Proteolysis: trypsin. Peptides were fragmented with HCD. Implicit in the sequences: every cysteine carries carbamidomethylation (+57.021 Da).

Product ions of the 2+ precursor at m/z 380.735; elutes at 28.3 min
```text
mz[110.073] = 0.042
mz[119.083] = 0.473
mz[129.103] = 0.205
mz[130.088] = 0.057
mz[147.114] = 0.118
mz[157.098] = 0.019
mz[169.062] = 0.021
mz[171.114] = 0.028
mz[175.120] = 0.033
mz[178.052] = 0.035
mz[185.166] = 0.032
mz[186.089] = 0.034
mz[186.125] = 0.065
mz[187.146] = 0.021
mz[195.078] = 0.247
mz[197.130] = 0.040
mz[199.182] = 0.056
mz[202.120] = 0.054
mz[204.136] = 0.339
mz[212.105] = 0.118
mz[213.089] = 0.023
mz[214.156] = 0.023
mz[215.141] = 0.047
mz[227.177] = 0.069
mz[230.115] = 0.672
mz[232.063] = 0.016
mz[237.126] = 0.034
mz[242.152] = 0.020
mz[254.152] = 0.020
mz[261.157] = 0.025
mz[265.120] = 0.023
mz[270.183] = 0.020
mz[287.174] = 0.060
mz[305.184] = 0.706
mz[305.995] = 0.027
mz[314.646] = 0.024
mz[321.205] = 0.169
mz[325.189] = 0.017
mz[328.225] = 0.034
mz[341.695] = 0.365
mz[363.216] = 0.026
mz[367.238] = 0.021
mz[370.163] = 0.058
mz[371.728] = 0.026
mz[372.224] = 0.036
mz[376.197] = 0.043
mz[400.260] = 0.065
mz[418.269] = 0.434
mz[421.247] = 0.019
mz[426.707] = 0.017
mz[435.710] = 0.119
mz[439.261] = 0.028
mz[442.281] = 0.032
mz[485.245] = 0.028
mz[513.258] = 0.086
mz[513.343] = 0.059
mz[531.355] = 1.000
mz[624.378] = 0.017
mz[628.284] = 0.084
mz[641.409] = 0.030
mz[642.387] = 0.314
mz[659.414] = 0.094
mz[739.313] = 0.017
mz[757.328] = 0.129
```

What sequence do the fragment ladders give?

Precursor (2+) at m/z 380.735: neutral mass 759.455 Da.

For the y series, read from the C-terminus and start from water plus a proton (19.018):
y1 147.114: +128.096 = K
y2 204.136: +57.022 = G
y3 305.184: +101.048 = T
y4 418.269: +113.085 = L/I
y5 531.355: +113.086 = L/I
y6 659.414: +128.059 = Q
Remaining mass between the last y ion and MH+: 101.05 = T

This spectrum was matched to TQILTGK, which has a computed mass of 759.449 Da. The masses do not tell L from I, so that choice is not read from the ladders.

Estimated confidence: 99%
Ion assignments: 129.10 y1-H2O; 130.09 y1-NH3; 147.11 y1; 186.13 y2-H2O; 187.15 LT-CO internal; 197.13 LT-H2O internal; 199.18 IL-CO internal; 202.12 a2; 204.14 y2; 212.11 b2-H2O; 213.09 b2-NH3; 214.16 QI-CO internal; 215.14 LT internal; 227.18 IL internal; 230.12 b2; 242.15 QI internal; 287.17 y3-H2O; 305.18 y3; 321.21 y6-H2O++; 325.19 b3-H2O; 328.23 ILT internal; 371.73 precursor-H2O++; 372.22 precursor-NH3++; 400.26 y4-H2O; 418.27 y4; 439.26 b4-NH3; 513.34 y5-H2O; 531.36 y5; 641.41 y6-H2O; 642.39 y6-NH3; 659.41 y6